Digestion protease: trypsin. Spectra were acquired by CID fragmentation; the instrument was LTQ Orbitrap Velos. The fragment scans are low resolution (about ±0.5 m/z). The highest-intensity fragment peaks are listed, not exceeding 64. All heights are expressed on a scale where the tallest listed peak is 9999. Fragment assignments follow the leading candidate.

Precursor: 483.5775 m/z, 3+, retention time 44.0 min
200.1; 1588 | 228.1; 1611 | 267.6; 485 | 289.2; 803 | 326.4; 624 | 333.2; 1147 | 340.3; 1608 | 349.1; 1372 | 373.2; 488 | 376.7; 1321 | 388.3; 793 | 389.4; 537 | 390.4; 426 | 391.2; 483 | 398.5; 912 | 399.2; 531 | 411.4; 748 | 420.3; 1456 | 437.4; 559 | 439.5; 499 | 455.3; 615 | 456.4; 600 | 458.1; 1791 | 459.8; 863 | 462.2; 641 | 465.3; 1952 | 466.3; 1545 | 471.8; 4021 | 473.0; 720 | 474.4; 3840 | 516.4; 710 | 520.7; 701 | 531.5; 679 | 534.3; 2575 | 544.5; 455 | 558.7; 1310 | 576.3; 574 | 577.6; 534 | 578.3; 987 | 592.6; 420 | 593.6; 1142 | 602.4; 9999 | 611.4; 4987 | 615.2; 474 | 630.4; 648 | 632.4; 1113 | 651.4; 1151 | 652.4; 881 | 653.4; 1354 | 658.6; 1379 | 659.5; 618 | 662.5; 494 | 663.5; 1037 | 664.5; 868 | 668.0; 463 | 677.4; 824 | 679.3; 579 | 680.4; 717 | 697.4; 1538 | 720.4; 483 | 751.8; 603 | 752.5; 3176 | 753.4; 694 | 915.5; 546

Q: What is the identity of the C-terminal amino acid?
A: The residue is arginine (R).

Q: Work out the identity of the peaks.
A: {"y3 +GTR": 333.2, "y4 +S": 420.3, "y5 +N": 534.3, "y6 +Y": 697.4, "y6++": 349.1, "y10++": 611.4, "y11++ +I": 668.0, "b2 +NI": 228.1, "b3 +Y": 391.2, "b5 +VY": 653.4, "b6 +V": 752.5, "b6++": 376.7, "b7 +Y": 915.5, "b9++ +NS": 558.7, "y5-H2O": 516.4, "y6-H2O": 679.3, "y6-H2O++": 340.3, "y10-H2O++": 602.4, "b3-H2O": 373.2, "b10-H2O++": 578.3, "a2": 200.1, "b6 iso1": 753.4}

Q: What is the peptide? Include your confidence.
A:
#1 NIYVYVYNSGTR (confidence 99%)

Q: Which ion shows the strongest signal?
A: The identity of the m/z 602.4 peak is y10-H2O++: the last 10 residues (YVYVYNSGTR), charge 2+ after loss of water.

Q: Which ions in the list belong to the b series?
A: b2, b3, b5, b6, b7 and b9.

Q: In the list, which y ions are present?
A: y3, y4, y5, y6, y10 and y11.

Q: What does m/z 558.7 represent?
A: The signal at m/z 558.7 corresponds to b9++, namely the first 9 residues (NIYVYVYNS), charge 2+.